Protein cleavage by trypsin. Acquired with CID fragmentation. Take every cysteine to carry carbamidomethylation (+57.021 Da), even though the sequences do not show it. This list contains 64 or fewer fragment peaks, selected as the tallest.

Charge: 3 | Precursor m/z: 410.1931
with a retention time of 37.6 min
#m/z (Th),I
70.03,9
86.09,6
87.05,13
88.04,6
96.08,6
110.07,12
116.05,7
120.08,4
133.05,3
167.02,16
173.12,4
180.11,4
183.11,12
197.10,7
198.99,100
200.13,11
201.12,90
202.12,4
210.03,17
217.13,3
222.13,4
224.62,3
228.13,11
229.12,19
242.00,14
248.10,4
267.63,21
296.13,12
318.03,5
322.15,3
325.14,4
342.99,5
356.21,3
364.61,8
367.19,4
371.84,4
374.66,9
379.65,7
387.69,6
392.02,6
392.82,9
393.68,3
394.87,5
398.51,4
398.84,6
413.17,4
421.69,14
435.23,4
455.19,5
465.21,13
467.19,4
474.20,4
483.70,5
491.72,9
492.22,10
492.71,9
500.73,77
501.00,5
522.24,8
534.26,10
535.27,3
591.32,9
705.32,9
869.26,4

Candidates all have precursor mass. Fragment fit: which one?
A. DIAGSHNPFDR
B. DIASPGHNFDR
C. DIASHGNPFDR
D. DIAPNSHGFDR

Option C. Counting the matched b and y ions gives 5 for A, 4 for B, 7 for C and 3 for D.

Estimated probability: 99%
Peak annotations:
a2: 201.12
y9++: 500.73
y4++: 267.63
b2: 229.12
y7++: 421.69
imm N: 87.05
y8++: 465.21
imm H: 110.07
internal ASH: 296.13
y4: 534.26
y9-NH3++: 492.22
y6: 705.32
y9-H2O++: 491.72
imm L/I: 86.09
a1: 88.04
imm F: 120.08